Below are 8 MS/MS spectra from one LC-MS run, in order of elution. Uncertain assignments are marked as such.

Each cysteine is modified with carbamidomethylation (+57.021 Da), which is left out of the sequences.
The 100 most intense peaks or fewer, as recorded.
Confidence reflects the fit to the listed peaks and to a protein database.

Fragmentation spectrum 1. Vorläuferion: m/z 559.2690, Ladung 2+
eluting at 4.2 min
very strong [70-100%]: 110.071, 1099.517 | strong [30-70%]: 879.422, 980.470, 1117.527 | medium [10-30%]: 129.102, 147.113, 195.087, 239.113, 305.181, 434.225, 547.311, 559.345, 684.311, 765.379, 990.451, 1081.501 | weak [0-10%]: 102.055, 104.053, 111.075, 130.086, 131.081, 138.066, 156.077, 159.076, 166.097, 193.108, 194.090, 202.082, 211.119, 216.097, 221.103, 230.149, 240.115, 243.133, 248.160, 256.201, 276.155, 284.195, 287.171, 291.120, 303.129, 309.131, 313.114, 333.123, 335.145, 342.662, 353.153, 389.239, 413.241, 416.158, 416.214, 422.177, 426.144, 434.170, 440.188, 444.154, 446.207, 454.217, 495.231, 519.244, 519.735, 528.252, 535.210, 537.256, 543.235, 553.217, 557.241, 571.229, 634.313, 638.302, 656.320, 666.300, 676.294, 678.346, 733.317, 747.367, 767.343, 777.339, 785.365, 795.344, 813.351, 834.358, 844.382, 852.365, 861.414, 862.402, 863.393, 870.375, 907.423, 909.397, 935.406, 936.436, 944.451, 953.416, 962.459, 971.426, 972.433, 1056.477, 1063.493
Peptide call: HTNSMLEGTK
Chance of being right: 99%
Mods: none | Explained intensity: 69%
Peak assignments: 102.06: immonium E, 104.05: immonium M, 110.07: immonium H, 111.08: immonium H 13C, 129.10: y1-H2O, 130.09: y1-NH3, 131.08: internal-GT-CO, 147.11: y1, 159.08: internal-GT, 202.08: internal-NS, 211.12: a2, 216.10: internal-TN, 221.10: b2-H2O, 230.15: y2-H2O, 239.11: b2, 240.12: b2 13C, 243.13: internal-LE, 248.16: y2, 287.17: y3-H2O, 303.13: internal-TNS, 305.18: y3, 333.12: internal-NSM, 335.15: b3-H2O, 342.66: b6²⁺, 353.15: b3, 416.21: y4-H2O, 422.18: b4-H2O, 434.17: internal-TNSM, 434.23: y4, 440.19: b4, 446.21: internal-NSML, 543.24: a5, 547.31: y5, 553.22: b5-H2O, 571.23: b5, 656.32: a6, 666.30: b6-H2O, 678.35: y6, 684.31: b6, 747.37: y7-H2O, 765.38: y7, 785.37: a7, 795.34: b7-H2O, 813.35: b7, 852.37: b8-H2O, 861.41: y8-H2O, 862.40: y8-NH3, 870.38: b8, 879.42: y8, 953.42: b9-H2O, 962.46: y9-H2O, 971.43: b9, 980.47: y9, 1117.53: precursor

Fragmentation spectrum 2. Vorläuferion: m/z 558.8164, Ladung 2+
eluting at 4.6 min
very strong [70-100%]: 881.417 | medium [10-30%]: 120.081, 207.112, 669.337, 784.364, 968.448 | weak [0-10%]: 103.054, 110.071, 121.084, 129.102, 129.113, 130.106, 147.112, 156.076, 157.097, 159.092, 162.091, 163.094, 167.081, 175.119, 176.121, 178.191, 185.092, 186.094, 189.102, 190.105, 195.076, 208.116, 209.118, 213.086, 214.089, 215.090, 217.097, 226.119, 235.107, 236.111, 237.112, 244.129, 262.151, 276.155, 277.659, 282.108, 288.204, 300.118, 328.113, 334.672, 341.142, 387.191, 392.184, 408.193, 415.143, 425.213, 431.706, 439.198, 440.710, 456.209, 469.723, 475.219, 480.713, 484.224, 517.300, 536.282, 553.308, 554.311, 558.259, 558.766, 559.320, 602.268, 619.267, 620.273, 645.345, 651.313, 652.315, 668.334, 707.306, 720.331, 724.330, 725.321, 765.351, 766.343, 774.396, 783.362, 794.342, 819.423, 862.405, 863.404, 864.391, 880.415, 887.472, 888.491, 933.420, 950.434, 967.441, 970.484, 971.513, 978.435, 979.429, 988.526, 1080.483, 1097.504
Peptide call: KTLEQLQEK
Chance of being right: 60%
Peak assignments: 129.10: y1-H2O, 130.11: y1-H2O 13C, 147.11: y1, 276.16: y2, 387.19: y3-NH3, 517.30: y4, 645.35: y5, 774.40: y6, 887.47: y7, 971.51: y8-NH3, 988.53: y8

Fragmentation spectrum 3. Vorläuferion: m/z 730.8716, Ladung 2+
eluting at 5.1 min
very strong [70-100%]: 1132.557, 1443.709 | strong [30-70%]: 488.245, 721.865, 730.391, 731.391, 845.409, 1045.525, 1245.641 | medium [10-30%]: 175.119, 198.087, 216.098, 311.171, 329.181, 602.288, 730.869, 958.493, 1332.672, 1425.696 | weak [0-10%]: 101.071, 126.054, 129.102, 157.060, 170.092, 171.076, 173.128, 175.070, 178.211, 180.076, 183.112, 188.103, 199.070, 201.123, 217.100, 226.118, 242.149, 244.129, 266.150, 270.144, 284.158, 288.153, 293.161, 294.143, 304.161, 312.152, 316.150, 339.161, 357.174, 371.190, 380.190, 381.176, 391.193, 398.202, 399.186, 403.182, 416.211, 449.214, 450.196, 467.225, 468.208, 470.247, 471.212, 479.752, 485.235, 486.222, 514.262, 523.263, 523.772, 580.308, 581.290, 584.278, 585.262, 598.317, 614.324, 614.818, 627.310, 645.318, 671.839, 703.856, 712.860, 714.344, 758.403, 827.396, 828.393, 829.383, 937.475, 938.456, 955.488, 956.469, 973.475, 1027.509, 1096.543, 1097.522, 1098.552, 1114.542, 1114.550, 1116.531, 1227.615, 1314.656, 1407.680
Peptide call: QSLSSIDKNPSER
Chance of being right: 99%
Mods: none | Explained intensity: 61%
Peak assignments: 101.07: a1, 157.06: internal-SS-H2O, 173.13: internal-SL-CO, 175.07: internal-SS, 175.12: y1, 183.11: internal-SL-H2O, 188.10: a2, 198.09: b2-H2O, 199.07: b2-NH3, 201.12: internal-SL, 216.10: b2, 217.10: b2 13C, 244.13: internal-DK, 270.14: internal-SLS-H2O, 288.15: internal-SLS, 304.16: y2, 311.17: b3-H2O, 312.15: b3-NH3, 316.15: internal-SID, 329.18: b3, 391.19: y3, 398.20: b4-H2O, 399.19: b4-NH3, 403.18: internal-SSID, 416.21: b4, 479.75: y8²⁺, 485.24: b5-H2O, 486.22: b5-NH3, 488.25: y4, 514.26: y9-H2O²⁺, 523.26: y9²⁺, 584.28: y5-H2O, 585.26: y5-NH3, 598.32: b6-H2O, 602.29: y5, 614.32: y11-H2O²⁺, 721.87: precursor-H2O²⁺, 730.87: precursor²⁺, 827.40: y7-H2O, 845.41: y7, 955.49: b9-H2O, 956.47: b9-NH3, 958.49: y8, 1027.51: y9-H2O, 1045.53: y9, 1114.55: y10-H2O, 1132.56: y10, 1245.64: y11, 1314.66: y12-H2O, 1332.67: y12

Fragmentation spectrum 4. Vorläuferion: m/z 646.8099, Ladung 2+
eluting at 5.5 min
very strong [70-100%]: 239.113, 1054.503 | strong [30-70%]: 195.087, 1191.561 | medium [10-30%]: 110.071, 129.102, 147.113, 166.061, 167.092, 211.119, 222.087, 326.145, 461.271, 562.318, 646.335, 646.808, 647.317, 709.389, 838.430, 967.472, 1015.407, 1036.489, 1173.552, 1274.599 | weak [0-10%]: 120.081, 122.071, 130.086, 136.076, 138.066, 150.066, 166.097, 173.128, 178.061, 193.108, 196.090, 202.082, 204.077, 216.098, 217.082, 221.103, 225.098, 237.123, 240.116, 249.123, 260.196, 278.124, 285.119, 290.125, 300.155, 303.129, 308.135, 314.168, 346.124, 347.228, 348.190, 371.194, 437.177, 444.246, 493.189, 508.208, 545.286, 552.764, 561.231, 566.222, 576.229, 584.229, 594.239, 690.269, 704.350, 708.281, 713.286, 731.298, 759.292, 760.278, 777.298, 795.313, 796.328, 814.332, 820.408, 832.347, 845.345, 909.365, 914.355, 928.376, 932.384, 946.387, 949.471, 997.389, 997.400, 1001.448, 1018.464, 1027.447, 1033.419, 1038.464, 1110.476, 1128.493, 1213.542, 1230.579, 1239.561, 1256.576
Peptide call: THSEEFTNSLK
Chance of being right: 99%
Mods: none | Explained intensity: 68%
Peak assignments: 110.07: immonium H, 120.08: immonium F, 129.10: y1-H2O, 130.09: y1-NH3, 147.11: y1, 202.08: internal-NS, 211.12: a2, 216.10: internal-TN, 217.08: internal-SE, 221.10: b2-H2O, 225.10: internal-HS, 239.11: b2, 240.12: b2 13C, 249.12: internal-FT, 260.20: y2, 285.12: internal-TNS-H2O, 303.13: internal-TNS, 308.14: b3-H2O, 326.15: b3, 346.12: internal-SEE, 347.23: y3, 437.18: b4-H2O, 444.25: y4-NH3, 461.27: y4, 493.19: internal-SEEF, 508.21: b9-H2O²⁺, 562.32: y5, 566.22: b5-H2O, 584.23: b5, 646.81: precursor²⁺, 709.39: y6, 713.29: b6-H2O, 731.30: b6, 814.33: b7-H2O, 832.35: b7, 838.43: y7, 928.38: b8-H2O, 946.39: b8, 967.47: y8, 1015.41: b9-H2O, 1033.42: b9, 1036.49: y9-H2O, 1054.50: y9, 1128.49: b10-H2O, 1173.55: y10-H2O, 1191.56: y10

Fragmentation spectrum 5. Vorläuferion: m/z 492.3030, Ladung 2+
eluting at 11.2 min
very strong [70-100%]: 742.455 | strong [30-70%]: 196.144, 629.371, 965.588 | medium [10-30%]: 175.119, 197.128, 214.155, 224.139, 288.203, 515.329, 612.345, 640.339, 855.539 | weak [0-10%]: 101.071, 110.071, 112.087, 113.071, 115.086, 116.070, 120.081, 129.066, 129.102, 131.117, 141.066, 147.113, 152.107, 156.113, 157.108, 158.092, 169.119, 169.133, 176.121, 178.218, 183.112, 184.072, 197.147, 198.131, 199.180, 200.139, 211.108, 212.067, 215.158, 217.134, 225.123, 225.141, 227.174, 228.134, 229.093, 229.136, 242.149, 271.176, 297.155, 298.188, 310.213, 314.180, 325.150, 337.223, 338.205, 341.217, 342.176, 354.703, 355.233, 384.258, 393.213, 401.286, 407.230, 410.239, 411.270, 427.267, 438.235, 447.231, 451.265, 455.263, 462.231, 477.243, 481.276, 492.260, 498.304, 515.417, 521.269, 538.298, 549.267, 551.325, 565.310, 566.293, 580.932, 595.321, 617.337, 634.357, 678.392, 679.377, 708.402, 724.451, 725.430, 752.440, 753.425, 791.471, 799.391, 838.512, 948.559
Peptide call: QLLNNILR
Chance of being right: 99%
Mods: none | Explained intensity: 65%
Peak assignments: 101.07: a1, 112.09: immonium R-NH3, 157.11: y1-H2O, 158.09: y1-NH3, 175.12: y1, 176.12: y1 13C, 199.18: internal-LL-CO, 200.14: internal-LN-CO, 214.16: a2, 215.16: a2 13C, 224.14: b2-H2O, 225.12: b2-NH3, 225.14: b2-H2O 13C, 227.17: internal-LL, 228.13: internal-LN, 229.09: internal-NN, 229.14: internal-LN 13C, 242.15: b2, 271.18: y2-NH3, 288.20: y2, 337.22: b3-H2O, 338.21: b3-NH3, 341.22: internal-LLN, 342.18: internal-LNN, 355.23: b3, 384.26: y3-NH3, 401.29: y3, 451.27: b4-H2O, 455.26: internal-LLNN, 498.30: y4-NH3, 515.33: y4, 565.31: b5-H2O, 566.29: b5-NH3, 612.35: y5-NH3, 629.37: y5, 678.39: b6-H2O, 679.38: b6-NH3, 725.43: y6-NH3, 742.46: y6, 791.47: b7-H2O, 838.51: y7-NH3, 855.54: y7

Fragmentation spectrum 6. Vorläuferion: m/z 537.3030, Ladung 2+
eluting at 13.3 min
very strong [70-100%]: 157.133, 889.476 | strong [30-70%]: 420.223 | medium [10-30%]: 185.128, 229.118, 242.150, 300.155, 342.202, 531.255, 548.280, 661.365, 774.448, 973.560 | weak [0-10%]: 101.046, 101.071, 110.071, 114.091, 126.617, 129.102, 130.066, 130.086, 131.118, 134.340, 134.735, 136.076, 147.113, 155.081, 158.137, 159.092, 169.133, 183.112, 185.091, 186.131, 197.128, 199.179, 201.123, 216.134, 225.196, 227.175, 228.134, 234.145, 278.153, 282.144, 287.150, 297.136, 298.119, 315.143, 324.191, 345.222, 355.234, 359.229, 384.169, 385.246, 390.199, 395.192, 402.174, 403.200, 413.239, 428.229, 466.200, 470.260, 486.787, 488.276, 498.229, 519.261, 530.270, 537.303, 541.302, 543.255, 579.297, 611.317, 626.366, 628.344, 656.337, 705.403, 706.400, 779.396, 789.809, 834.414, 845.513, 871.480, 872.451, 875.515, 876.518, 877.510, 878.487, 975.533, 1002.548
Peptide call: ALDLLQWSK
Chance of being right: 50%
Also possible: AIDLLQWSK [50%]
Peak assignments for the leading candidate: 101.07: immonium Q, 129.10: y1-H2O, 130.09: y1-NH3, 147.11: y1, 157.13: a2, 158.14: a2 13C, 159.09: immonium W, 185.13: b2, 186.13: b2 13C, 199.18: internal-LL-CO, 201.12: internal-LD-CO, 216.13: y2-H2O, 227.18: internal-LL, 229.12: internal-LD, 234.15: y2, 242.15: internal-LQ, 282.14: b3-H2O, 287.15: internal-QW-CO, 300.16: b3, 315.14: internal-QW, 342.20: internal-LDL, 355.23: internal-LLQ, 385.25: a4, 402.17: internal-QWS, 403.20: y3-NH3, 413.24: b4, 420.22: y3, 428.23: internal-LQW, 470.26: internal-DLLQ, 530.27: y4-H2O, 531.26: y4-NH3, 537.30: precursor²⁺, 548.28: y4, 661.37: y5, 774.45: y6, 872.45: y7-NH3, 889.48: y7

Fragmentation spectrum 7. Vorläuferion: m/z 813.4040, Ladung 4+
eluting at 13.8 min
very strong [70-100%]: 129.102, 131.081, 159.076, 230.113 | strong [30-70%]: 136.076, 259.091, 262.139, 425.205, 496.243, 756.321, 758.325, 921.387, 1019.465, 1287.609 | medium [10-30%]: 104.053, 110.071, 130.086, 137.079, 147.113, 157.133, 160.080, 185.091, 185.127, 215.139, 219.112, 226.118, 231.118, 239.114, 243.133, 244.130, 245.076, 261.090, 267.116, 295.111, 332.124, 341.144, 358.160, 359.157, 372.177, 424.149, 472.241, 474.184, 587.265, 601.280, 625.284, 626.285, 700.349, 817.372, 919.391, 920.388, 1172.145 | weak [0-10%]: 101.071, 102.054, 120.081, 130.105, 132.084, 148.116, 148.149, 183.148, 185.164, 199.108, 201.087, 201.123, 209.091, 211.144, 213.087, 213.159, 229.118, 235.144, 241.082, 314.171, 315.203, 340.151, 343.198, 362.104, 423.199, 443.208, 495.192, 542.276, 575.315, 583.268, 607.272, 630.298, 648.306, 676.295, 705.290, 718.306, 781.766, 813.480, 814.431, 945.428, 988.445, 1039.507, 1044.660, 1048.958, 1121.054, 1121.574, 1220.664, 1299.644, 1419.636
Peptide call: SPHTPQPDQIANGFFLHSQEMSILNSNIK
Chance of being right: 90%
Mods: none | Explained intensity: 13%
Peak assignments: 101.07: immonium Q, 102.05: immonium E, 104.05: immonium M, 110.07: immonium H, 120.08: immonium F, 129.10: y1-H2O, 130.09: y1-NH3, 130.11: y1-H2O 13C, 147.11: y1, 148.12: y1 13C, 185.09: b2, 423.20: b4, 575.32: y5, 630.30: b6-H2O, 648.31: b6, 817.37: b22³⁺, 988.45: b9

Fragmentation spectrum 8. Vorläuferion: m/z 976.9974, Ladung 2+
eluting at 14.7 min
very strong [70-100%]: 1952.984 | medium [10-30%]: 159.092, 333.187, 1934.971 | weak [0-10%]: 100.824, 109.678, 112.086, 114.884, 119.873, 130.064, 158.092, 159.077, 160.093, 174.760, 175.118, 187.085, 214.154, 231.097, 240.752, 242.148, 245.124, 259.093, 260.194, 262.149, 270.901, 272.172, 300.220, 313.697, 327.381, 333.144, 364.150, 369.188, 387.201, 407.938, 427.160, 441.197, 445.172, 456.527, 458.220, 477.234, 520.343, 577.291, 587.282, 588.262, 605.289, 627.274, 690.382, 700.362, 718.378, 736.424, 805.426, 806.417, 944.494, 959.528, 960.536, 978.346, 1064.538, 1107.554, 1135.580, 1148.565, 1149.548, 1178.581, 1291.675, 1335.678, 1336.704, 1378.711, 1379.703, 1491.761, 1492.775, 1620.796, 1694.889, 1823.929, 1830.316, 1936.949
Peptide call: EEWISLAYRPFLDASR
Chance of being right: 90%
Mods: none | Explained intensity: 74%
Peak assignments: 112.09: immonium R-NH3, 158.09: y1-NH3, 159.09: immonium W, 160.09: immonium W 13C, 175.12: y1, 231.10: a2, 245.12: y2-NH3, 259.09: b2, 262.15: y2, 333.19: y3, 369.19: internal-WIS-H2O, 387.20: internal-WIS, 427.16: b3-H2O, 445.17: b3, 627.27: b5-H2O, 805.43: y7, 944.49: y8-NH3, 1107.55: y9-NH3, 1148.57: b9, 1178.58: y10-NH3, 1291.68: y11-NH3, 1378.71: y12-NH3, 1491.76: y13-NH3, 1492.78: y13-NH3 13C, 1620.80: b13, 1694.89: y14, 1823.93: y15, 1952.98: precursor

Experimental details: For digestion, trypsin was used. Instrument: Orbitrap Fusion Lumos.